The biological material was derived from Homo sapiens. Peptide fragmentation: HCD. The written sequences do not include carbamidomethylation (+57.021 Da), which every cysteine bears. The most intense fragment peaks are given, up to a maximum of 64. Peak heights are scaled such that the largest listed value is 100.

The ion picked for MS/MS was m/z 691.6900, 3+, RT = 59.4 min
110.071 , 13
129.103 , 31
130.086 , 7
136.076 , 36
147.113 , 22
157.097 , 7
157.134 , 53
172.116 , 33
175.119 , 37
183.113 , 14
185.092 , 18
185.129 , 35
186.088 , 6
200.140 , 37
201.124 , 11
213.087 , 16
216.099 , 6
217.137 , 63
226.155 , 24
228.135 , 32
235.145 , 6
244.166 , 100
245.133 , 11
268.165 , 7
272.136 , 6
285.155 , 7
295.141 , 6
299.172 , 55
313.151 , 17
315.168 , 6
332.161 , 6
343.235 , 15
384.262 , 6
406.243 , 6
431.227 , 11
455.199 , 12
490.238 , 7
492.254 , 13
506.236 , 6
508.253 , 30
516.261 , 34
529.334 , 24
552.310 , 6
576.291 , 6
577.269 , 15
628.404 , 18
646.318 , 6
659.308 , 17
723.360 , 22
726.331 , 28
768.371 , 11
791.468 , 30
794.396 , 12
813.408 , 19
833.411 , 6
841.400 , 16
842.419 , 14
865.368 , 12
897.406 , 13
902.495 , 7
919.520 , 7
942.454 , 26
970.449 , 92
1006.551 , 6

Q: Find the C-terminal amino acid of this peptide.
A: K, that is, lysine.

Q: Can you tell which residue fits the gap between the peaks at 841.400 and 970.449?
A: Here the gap is 129.049, a match for glutamate (E) with its residue mass of 129.043.

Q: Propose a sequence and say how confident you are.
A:
1. MIDRPPMEPSQYVSVVPK - 99%

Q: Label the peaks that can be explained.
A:
- 129.103: y1-18
- 130.086: y1-17
- 136.076: Imm-Y
- 147.113: y1
- 217.137: a2
- 226.155: y2-18
- 244.166: y2
- 245.133: b2
- 295.141: internal-PSQ-18
- 313.151: internal-PSQ
- 332.161: a3
- 343.235: y3
- 455.199: internal-PPME
- 516.261: b4
- 529.334: y5
- 552.310: y10(2+)
- 628.404: y6
- 791.468: y7
- 813.408: a7
- 841.400: b7
- 902.495: y8-17
- 919.520: y8
- 942.454: a8
- 970.449: b8
- 1006.551: y9

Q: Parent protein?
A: Procollagen galactosyltransferase 2 (COLGALT2, Q8IYK4), residues 317 to 334.